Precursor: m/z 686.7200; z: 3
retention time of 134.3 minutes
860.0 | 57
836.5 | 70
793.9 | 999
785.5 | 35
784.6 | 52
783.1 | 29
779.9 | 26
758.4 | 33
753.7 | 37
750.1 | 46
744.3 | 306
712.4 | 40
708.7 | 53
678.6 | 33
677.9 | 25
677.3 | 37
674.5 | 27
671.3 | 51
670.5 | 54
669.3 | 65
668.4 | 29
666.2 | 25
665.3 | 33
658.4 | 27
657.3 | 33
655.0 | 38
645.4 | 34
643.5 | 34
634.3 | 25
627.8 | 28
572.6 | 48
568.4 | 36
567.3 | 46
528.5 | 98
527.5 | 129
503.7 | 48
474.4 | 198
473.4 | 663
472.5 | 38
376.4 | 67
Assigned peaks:
376.4 → y1 +K[TMT6plex]
473.4 → y2 +P
572.6 → y3 +V
744.3 → b15^2 or b7
474.4 → y2 13C
Possible identities:
1. LTLSEVTGQGLC[Carbamidomethyl]VGAVPK[TMT6plex] (0.35)
2. another sequence or form (0.65)

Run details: The sample analysed here came from Mus musculus. The sample: strain: C2C12; material: myoblast cells; treatment: APEX-galectin-1 proximity labeling; extract: streptavidin enrichment of biotinylated proteins. Proteins were digested with trypsin. MS instrument: Orbitrap Fusion | fragmentation: CID. The fragment scans are low resolution (about ±0.5 m/z).